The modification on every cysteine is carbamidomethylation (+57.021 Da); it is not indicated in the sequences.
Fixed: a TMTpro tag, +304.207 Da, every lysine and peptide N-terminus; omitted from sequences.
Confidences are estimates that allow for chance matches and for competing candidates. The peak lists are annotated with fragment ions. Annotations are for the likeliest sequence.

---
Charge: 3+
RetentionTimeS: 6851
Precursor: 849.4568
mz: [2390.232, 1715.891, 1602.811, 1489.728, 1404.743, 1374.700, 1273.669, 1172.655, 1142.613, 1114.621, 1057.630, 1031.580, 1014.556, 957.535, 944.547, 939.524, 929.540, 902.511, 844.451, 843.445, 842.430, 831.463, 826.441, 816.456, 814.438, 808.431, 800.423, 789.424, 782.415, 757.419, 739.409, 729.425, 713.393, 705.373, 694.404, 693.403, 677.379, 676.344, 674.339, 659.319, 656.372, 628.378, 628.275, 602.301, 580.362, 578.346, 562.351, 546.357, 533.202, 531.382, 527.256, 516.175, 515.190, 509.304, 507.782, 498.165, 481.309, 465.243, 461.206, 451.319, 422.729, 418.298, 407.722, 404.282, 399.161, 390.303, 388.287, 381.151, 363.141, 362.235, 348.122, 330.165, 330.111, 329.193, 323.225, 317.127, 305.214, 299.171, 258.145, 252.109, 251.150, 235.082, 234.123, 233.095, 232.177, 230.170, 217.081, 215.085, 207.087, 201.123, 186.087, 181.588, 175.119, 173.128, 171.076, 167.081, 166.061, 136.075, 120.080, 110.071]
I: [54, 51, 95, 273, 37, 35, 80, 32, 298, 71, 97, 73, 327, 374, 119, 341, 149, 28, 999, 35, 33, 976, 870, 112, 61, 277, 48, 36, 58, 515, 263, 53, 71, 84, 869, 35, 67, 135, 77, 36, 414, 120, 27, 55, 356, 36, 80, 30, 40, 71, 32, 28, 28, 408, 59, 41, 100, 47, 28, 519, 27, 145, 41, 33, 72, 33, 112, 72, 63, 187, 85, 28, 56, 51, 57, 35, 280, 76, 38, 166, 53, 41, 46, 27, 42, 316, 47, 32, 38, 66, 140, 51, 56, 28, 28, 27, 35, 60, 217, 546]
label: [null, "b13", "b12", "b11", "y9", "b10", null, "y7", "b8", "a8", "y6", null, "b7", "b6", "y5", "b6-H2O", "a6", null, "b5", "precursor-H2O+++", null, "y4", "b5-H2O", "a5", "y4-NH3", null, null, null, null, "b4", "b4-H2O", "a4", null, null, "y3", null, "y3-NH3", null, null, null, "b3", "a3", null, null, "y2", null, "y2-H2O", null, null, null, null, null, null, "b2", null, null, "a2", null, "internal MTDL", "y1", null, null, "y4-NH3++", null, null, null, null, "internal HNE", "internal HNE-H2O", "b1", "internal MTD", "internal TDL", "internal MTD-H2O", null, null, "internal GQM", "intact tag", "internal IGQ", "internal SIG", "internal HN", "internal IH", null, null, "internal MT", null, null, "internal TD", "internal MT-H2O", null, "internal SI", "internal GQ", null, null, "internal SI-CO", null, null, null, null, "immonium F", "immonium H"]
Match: GFFTSIGQMTDLIHNEK 0.99
Modified residues: only the fixed ones; Elemental formula: C102[13C]14H182N24[15N]4O33S; Calculated monoisotopic mass: 2545.3496 Da; Matched intensity: 80%; Backbone bonds with an ion: 15 of 16; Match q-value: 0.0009; From protein: Prolyl 4-hydroxylase subunit alpha-1 (P4ha1, Q60715); Protein positions: 20-36; Measured neutral mass: 2545.349 Da; Order not shown by the fragments: M9-T10

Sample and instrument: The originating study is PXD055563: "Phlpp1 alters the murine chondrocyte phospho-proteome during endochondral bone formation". The specimen is from Mus musculus. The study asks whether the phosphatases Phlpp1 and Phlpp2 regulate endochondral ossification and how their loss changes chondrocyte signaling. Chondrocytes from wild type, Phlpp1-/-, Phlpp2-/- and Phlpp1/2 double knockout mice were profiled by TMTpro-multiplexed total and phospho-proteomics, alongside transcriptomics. Cleavage enzyme: trypsin. Measured on Orbitrap Fusion Lumos.